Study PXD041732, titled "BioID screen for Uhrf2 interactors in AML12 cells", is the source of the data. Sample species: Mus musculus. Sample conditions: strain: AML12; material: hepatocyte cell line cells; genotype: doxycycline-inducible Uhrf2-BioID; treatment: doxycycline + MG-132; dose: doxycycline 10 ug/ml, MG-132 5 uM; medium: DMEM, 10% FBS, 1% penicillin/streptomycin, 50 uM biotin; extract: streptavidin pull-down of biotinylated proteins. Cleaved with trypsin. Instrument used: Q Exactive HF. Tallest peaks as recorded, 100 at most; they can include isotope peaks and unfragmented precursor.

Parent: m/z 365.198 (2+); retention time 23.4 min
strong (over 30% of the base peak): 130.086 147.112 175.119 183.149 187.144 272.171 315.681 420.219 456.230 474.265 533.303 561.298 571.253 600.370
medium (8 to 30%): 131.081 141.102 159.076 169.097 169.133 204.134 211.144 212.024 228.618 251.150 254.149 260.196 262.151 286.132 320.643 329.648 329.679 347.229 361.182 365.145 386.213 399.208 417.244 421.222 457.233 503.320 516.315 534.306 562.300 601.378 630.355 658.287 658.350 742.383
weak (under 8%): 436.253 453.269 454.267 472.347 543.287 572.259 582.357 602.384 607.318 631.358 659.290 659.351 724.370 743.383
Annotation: 175.119 y1, 361.182 y3, 474.265 y4, 561.298 y5, 658.350 y6, 329.679 y6(2+), 169.097 b2, 543.287 y5-18, 141.102 a2, 562.300 y5+i, 659.351 y6+i
Possible sequences:
  APSLADR: confident
Modified residues: none; Molecular formula: C30H52N10O11; Calculated mass: 728.3817 Da; Matched intensity: 24%; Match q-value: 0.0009; From protein: Transcriptional repressor p66-beta (Gatad2b, Q8VHR5); Protein positions: 566-572; Organism: Mus musculus; Precursor neutral mass: 728.381 Da
Probably co-isolated: ASDGHSR/2 at m/z 365.17, with 159.076 b2, 262.151 y2, 399.208 y3, 456.230 y4, 571.253 y5, 658.287 y6